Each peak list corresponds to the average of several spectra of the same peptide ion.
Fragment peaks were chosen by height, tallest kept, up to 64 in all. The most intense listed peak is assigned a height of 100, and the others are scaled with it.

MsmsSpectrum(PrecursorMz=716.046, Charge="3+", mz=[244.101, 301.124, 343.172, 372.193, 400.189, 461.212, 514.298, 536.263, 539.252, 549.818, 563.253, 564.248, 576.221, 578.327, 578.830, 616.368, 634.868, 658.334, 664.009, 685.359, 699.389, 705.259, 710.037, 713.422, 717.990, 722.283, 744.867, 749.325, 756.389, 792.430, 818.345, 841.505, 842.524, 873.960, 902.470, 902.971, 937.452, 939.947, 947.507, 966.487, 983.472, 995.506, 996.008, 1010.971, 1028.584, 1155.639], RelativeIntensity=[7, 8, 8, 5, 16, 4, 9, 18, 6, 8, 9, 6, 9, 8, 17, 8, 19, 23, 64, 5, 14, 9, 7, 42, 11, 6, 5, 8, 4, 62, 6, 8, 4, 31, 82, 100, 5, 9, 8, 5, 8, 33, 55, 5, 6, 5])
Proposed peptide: GVWGYWELGAWKPLGISAR (prob. 0.99)
PTMs: none; Molecular formula: C104H148N26O24; Bond coverage: 12 of 18; Order taken from the database: G1-V2, L14-R19
Annotated peaks:
m/z 616.37: y6
m/z 713.42: y7
m/z 841.51: y8
m/z 514.30: y9²⁺
m/z 549.82: y10²⁺
m/z 1155.64: y11
m/z 578.33: y11²⁺
m/z 634.87: y12²⁺
m/z 699.39: y13²⁺
m/z 792.43: y14²⁺
m/z 873.96: y15²⁺
m/z 902.47: y16²⁺
m/z 995.51: y17²⁺
m/z 664.01: y17³⁺
m/z 343.17: b3
m/z 400.19: b4
m/z 563.25: b5
m/z 749.33: b6
m/z 372.19: a4
m/z 710.04: precursor-H2O³⁺
m/z 244.10: WG internal
m/z 564.25: b5 isotope
m/z 902.97: y16²⁺ isotope
m/z 996.01: y17²⁺ isotope

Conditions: Sample source (organism): Zea mays. Ion dissociation was performed by CID.